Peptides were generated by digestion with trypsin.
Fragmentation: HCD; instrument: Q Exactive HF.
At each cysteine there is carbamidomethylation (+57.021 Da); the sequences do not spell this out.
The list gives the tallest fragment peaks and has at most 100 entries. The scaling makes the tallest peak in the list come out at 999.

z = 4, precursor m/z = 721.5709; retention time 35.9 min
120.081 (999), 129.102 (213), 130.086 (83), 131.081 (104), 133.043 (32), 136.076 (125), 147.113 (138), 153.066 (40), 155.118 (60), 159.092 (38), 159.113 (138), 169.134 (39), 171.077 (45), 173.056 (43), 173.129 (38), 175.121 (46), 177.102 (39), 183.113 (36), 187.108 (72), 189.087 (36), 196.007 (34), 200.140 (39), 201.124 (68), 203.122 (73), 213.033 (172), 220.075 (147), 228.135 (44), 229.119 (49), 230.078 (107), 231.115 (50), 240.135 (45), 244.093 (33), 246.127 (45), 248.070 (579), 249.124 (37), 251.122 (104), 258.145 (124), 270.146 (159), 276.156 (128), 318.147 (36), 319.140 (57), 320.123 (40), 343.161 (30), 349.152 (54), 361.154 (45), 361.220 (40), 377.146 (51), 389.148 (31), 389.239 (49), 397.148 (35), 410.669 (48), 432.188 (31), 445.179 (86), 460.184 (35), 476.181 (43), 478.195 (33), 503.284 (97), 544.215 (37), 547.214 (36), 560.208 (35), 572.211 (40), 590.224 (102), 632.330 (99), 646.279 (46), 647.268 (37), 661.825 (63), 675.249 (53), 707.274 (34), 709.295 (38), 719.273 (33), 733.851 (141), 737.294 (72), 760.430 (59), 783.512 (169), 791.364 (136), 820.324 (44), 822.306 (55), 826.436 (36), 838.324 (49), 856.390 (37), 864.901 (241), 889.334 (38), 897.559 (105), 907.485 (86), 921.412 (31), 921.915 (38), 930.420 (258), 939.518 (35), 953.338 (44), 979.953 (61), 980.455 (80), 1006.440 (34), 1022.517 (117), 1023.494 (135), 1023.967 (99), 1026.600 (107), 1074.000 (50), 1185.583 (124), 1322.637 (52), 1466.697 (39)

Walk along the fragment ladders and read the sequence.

The precursor ion (m/z 721.5709, charge 4+) has a neutral mass of 2882.254 Da.

y-ion ladder, read starting at the C-terminus, from H2O plus a proton (19.018):
y1 147.113: +128.095 = K
y2 276.156: +129.043 = E
y3 389.239: +113.083 = L/I
y4 503.284: +114.045 = N
y5 632.330: +129.046 = E
y6 760.430: +128.100 = K
y7 907.485: +147.055 = F
y8 1022.517: +115.032 = D
y9 1185.583: +163.066 = Y
y10 1322.637: +137.054 = H
y12 1466.697: +144.060 = a gap that fits G + S (order open)
Mass difference, last y ion to MH+: 1416.56 = a gap, not read here

From a start of one proton (1.007), the b ions read from the N-terminal end:
b2 248.070: +247.063 = a gap that fits C(+57.02) + S (order open)
b3 361.154: +113.084 = L/I
b4 476.181: +115.027 = D
b 590.224: +114.043 = perhaps N, or G + G
b 737.294: +147.070 = F

Joining the ladders at b 737.294 and y 1466.697: 680.28 = a gap, not read here

Together the steps give [247.063 Da]LD[114.043 Da]F[680.28 Da][144.060 Da]HYDFKENLEK, with each open stretch written as its mass. Mass does not tell L from I, so L stands for either.

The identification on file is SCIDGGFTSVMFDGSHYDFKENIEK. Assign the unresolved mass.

The gap of 247.063 is SC(cam), calculated 247.063.
The gap of 114.043 is GG, calculated 114.043.
The gap of 680.28 is TSVMFD, calculated 680.284.
The gap of 144.060 is GS, calculated 144.053.
The whole peptide comes to 2882.253 Da, against 2882.254 measured.

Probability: 0.99
Fragment assignments: 120.081: imm(F); 129.102: y1-18; 130.086: y1-17; 133.043: imm(C(cam)); 136.076: imm(Y); 147.113: y1; 159.113: int. SV-28; 171.077: int. TS-18; 173.056: int. DG; 187.108: int. SV; 189.087: int. TS; 200.140: int. NI-28; 201.124: int. ID-28; 203.122: int. VM-28; 220.075: a2; 228.135: int. NI; 229.119: int. ID; 230.078: int. DGG; 231.115: int. VM; 244.093: int. EN; 248.070: b2; 249.124: int. FT; 258.145: y2-18; 276.156: y2; 318.147: int. SVM; 320.123: int. FDG; 343.161: int. IDGG; 361.154: b3; 377.146: int. DGGF; 389.148: int. CID; 389.239: y3; 397.148: int. DGSH; 476.181: b4; 503.284: y4; 572.211: b6-18; 590.224: b6; 632.330: y5; 661.825: y10^2; 709.295: a7; 733.851: y12^2; 737.294: b7; 760.430: y6; 791.364: y13^2; 820.324: b8-18; 856.390: y14-17^2; 864.901: y14^2; 907.485: y7; 921.412: y15-18^2; 921.915: y15-17^2; 930.420: y15^2; 979.953: y16^2; 980.455: y16^2+i; 1006.440: b10-18; 1022.517: y8; 1074.000: y18^2; 1185.583: y9; 1322.637: y10; 1466.697: y12